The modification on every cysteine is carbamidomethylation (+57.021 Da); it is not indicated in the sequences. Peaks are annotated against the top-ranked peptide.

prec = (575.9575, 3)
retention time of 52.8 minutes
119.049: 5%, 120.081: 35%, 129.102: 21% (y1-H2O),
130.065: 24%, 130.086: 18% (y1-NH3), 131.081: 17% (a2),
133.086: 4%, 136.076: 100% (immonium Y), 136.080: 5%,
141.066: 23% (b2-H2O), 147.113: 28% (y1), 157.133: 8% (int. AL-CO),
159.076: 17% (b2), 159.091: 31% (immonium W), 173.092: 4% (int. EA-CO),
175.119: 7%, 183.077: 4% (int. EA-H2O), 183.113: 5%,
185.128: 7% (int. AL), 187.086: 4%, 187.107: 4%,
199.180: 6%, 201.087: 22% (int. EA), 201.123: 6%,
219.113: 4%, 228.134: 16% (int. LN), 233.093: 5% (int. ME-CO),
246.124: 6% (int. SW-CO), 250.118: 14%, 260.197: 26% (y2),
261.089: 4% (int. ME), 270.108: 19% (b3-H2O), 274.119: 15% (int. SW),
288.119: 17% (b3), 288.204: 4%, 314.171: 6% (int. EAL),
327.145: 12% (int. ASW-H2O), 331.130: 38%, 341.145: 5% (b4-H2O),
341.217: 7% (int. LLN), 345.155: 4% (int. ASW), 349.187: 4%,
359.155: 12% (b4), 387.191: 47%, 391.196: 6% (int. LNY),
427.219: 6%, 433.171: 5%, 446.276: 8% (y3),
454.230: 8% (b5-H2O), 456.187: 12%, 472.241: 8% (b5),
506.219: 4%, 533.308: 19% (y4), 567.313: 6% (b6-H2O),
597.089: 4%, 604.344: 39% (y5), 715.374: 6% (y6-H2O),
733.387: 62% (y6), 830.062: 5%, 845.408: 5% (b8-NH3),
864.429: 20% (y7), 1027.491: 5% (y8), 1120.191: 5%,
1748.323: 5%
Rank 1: GTEALLNYMEASWLK
Confidence: 99%
Could also be: none
Modified residues: none; Precursor error: +3.7 ppm; Matched intensity: 71%; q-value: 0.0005; Neutral mass: 1724.851 Da; Residues whose order the peaks leave open: G1-T2, L6-N7

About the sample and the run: Cleaved with trypsin. For these measurements the instrument was Q Exactive and fragmentation was done by HCD.